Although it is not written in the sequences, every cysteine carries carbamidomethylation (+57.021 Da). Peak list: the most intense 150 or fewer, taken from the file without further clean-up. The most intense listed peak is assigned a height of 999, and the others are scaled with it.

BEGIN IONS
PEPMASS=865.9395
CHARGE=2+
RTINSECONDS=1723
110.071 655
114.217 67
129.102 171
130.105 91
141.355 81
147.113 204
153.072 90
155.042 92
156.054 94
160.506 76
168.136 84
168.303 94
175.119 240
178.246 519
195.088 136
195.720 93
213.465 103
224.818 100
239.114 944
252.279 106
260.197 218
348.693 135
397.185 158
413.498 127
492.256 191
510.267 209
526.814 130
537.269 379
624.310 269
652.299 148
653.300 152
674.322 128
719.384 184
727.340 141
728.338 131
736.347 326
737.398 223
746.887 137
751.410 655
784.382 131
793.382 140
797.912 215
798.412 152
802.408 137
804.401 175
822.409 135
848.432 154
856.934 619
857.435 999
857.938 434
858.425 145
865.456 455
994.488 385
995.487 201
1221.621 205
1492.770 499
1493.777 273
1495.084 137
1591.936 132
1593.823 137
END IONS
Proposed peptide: HTGTLNIKDVDM[+31.9898]NIK
Probability: 0.85
Elemental formula: C72H123N21O26S; Calculated mass: 1729.8669 Da; Residues the ladder does not order: G3-T4, K8-V10, M12-N13
Matched peaks:
110.071 → Imm-H
129.102 → y1-H2O
147.113 → y1
239.114 → b2
260.197 → y2
397.185 → b4
492.256 → b5-H2O
510.267 → b5
537.269 → y4
624.310 → b6
652.299 → y5
719.384 → b7-H2O
727.340 → b13-H2O 2+
736.347 → b13 2+
737.398 → b7
746.887 → y13 2+
784.382 → b14-NH3 2+
856.934 → precursor-H2O 2+
857.435 → precursor-NH3 2+
857.938 → precursor-NH3 2+ isotope
994.488 → y8
995.487 → y8 isotope
1221.621 → y10
1492.770 → y13
1493.777 → y13 isotope
1593.823 → y14

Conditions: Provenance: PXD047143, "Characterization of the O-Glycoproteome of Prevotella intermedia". Organism: Prevotella intermedia ATCC 25611 = DSM 20706. The sample: strain: ATCC 25611. Digestion of the proteins employed trypsin. These spectra were measured on Orbitrap Fusion Lumos.